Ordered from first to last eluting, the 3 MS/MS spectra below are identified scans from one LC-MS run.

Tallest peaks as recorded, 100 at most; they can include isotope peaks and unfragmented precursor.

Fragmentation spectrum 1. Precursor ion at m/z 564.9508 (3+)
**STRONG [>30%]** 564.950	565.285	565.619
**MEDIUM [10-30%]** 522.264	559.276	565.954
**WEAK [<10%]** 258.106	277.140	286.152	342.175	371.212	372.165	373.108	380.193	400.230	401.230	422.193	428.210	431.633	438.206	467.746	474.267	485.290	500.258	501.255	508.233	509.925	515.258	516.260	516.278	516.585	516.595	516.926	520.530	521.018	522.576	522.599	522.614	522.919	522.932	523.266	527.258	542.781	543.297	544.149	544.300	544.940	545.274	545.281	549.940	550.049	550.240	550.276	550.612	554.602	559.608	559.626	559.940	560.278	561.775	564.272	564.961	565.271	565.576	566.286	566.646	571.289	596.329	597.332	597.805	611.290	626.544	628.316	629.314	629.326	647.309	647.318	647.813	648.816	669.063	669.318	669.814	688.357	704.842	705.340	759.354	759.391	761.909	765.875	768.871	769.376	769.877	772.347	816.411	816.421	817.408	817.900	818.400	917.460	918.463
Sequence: RGASQAGMTGYGRPRQ
Posterior probability: 0.99
Close rivals: none close
Marked peaks: 286.152 b6++, 380.193 y6-NH3++, 400.230 y3, 401.230 y3 isotope, 422.193 b9-NH3++, 467.746 y8++, 500.258 b5, 543.297 a6, 544.300 a6 isotope, 559.276 parent-NH3+++, 559.608 parent-NH3+++ isotope, 559.940 parent-NH3+++ 2nd isotope, 560.278 parent-NH3+++ 3rd isotope, 561.775 y10++, 564.950 parent+++, 565.285 parent+++ isotope, 565.619 parent+++ 2nd isotope, 565.954 parent+++ 3rd isotope, 571.289 b6, 596.329 y5-NH3, 597.332 y5-NH3 isotope, 611.290 b7-NH3, 628.316 b7, 629.314 b7 isotope, 647.309 b13++, 647.813 b13++ isotope, 704.842 y13++, 705.340 y13++ isotope, 759.354 b8, 759.391 y6-NH3, 768.871 y15++, 769.376 y15++ isotope, 769.877 y15++ 2nd isotope, 816.411 y7-NH3, 917.460 y8-NH3, 918.463 y8-NH3 isotope

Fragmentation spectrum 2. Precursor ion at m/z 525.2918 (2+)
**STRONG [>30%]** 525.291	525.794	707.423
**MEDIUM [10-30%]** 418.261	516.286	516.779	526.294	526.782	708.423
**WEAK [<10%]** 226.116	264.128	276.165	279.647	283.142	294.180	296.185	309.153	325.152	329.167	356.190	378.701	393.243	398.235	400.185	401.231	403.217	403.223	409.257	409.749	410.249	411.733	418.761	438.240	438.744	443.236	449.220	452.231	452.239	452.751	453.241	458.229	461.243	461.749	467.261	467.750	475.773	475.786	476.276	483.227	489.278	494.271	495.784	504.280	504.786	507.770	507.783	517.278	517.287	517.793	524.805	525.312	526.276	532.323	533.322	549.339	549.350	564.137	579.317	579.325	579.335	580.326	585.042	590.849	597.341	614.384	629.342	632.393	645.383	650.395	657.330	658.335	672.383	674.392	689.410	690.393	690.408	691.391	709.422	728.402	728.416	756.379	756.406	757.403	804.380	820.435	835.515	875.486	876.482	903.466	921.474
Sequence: [+42.0106]-GDKGTRVFK
Posterior probability: 0.99
Close rivals: none close
Marked peaks: 294.180 y2, 325.152 b3-H2O, 329.167 b6++, 378.701 b7++, 393.243 y3, 400.185 b4, 409.257 y7-H2O++, 409.749 y7-NH3++, 410.249 y7-NH3++ isotope, 418.261 y7++, 418.761 y7++ isotope, 443.236 b8-H2O++, 452.239 b8++, 467.261 y8-NH3++, 475.773 y8++, 483.227 b5-H2O, 516.286 parent-H2O++, 516.779 parent-NH3++, 517.278 parent-NH3++ isotope, 525.291 parent++, 525.794 parent++ isotope, 526.294 parent++ 2nd isotope, 532.323 y4-NH3, 549.350 y4, 632.393 y5-H2O, 650.395 y5, 657.330 b6, 658.335 b6 isotope, 689.410 y6-H2O, 690.393 y6-NH3, 690.408 y6-H2O isotope, 707.423 y6, 708.423 y6 isotope, 709.422 y6 2nd isotope, 728.402 a7, 756.406 b7, 757.403 b7 isotope, 835.515 y7, 903.466 b8

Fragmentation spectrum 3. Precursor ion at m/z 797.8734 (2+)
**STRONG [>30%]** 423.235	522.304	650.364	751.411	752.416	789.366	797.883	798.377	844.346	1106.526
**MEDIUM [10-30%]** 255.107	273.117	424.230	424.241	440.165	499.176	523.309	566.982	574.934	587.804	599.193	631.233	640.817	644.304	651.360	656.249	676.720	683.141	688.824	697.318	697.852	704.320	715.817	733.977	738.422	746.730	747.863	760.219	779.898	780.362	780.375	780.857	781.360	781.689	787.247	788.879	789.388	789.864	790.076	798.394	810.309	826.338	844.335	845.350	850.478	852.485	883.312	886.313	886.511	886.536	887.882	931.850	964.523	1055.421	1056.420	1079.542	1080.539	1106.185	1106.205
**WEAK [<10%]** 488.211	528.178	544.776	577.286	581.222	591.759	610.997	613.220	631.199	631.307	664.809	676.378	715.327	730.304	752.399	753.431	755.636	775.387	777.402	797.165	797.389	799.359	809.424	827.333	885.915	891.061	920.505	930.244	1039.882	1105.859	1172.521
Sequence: NSANEDNVTQVRTF
Posterior probability: 0.99
Close rivals: none close
Marked peaks: 255.107 b3-H2O, 273.117 b3, 423.235 y3, 424.241 y3 isotope, 499.176 b5-NH3, 522.304 y4, 523.309 y4 isotope, 613.220 b6-H2O, 631.233 b6, 650.364 y5, 664.809 b12++, 688.824 y12-NH3++, 751.411 y6, 752.416 y6 isotope, 788.879 parent-H2O++, 789.366 parent-NH3++, 789.388 parent-H2O++ isotope, 789.864 parent-NH3++ isotope, 797.883 parent++, 826.338 b8-H2O, 844.346 b8, 845.350 b8 isotope, 850.478 y7, 964.523 y8, 1056.420 b10-NH3, 1079.542 y9, 1080.539 y9 isotope, 1172.521 b11

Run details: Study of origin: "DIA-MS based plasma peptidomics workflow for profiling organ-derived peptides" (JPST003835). Derived from Mus musculus. Endogenous peptide extraction from mouse plasma (6 µL equivalent) and organs (400 µg equivalent); timsTOF HT LC-MS with DDA and DIA acquisition; some liver DDA runs compare precursor charge ranges 1-5 and 2-5. Sample details: material: kidney; extract: endogenous peptide extract. These are peptides measured without any protease digest. Spectra from timsTOF HT.